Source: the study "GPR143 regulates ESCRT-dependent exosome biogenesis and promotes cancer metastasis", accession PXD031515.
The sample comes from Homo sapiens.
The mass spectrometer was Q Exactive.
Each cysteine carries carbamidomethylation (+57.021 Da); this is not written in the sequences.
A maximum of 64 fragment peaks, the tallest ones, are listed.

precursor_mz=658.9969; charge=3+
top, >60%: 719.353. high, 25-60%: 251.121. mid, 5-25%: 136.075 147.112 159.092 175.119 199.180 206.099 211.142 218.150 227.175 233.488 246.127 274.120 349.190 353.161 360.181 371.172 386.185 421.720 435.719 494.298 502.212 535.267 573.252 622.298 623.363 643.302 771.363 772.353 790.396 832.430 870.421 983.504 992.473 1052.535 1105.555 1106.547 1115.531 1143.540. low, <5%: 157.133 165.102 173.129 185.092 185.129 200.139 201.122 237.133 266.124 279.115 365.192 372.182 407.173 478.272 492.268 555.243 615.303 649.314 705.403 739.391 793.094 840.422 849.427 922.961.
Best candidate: MFQVHQVLCIPSWMAK
How sure: very strong, 99%
Modified residues: only the fixed ones
Calculated mass: 1973.9678 Da
Mass error: +0.5 ppm
Share of listed intensity explained: 74%
Bond coverage: 13 of 15
Source protein: Ubiquitin-associated domain-containing protein 2 (UBAC2, Q8NBM4)
Location: 197-212
Organism: Homo sapiens
Assigned peaks:
- y1, 147.11
- imm(W), 159.09
- int. PS, 185.09
- y2-H2O, 200.14
- y2-NH3, 201.12
- int. IP, 211.14
- y2, 218.15
- int. VH, 237.13
- int. LC-CO, 246.13
- a2, 251.12
- int. HQ, 266.12
- int. LC, 274.12
- b2, 279.12
- y3, 349.19
- y6(2+), 360.18
- int. QVH, 365.19
- int. CIP, 371.17
- int. CIP M+1, 372.18
- b6(2+), 386.19
- b3, 407.17
- b7(2+), 435.72
- int. HQVL, 478.27
- b8(2+), 492.27
- int. PSWM, 502.21
- y4, 535.27
- int. PSWMA, 573.25
- a5, 615.30
- y5, 622.30
- b5, 643.30
- y6, 719.35
- b6, 771.36
- y7, 832.43
- y14-NH3(2+), 840.42
- b7, 870.42
- b8, 983.50
- y8, 992.47
- y9, 1105.56
- y9 M+1, 1106.55
- a9, 1115.53
- b9, 1143.54